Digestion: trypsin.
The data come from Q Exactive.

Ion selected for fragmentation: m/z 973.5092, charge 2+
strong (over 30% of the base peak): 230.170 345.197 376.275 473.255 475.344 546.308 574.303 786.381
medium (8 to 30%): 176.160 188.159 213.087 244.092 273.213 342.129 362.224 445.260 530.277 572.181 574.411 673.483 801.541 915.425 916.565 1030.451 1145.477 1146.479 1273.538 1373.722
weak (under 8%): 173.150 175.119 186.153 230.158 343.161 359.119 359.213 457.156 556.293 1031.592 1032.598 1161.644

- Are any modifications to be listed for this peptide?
  Yes. To report: a TMT 6/10/11-plex tag on the N-terminus, deamidation on N7 and a TMT 6/10/11-plex tag on K13.

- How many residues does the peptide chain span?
  Length: 13 residues.

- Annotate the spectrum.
  int PD 213.09
intact tag 230.17
int DQ 244.09
int PDE 342.13
int DQV 343.16
b(1) 345.20
int N[Deamidated]DQ 359.12
y(1) 376.28
a(2) 445.26
int PDEN[Deamidated] 457.16
b(2) 473.26
y(2) 475.34
a(3) 546.31
b(3)-H2O 556.29
int PDEN[Deamidated]D 572.18
b(3) 574.30
y(3) 574.41
y(4) 673.48
b(5) 786.38
y(5) 801.54
b(6) 915.43
y(6) 916.57
b(7) 1030.45
y(7) 1031.59
y(7) isotope 1032.60
b(8) 1145.48
b(8) isotope 1146.48
b(9) 1273.54

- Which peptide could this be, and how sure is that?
  [TMT6plex]-DQTPDEN[Deamidated]DQVVVK[TMT6plex] (high, 99%)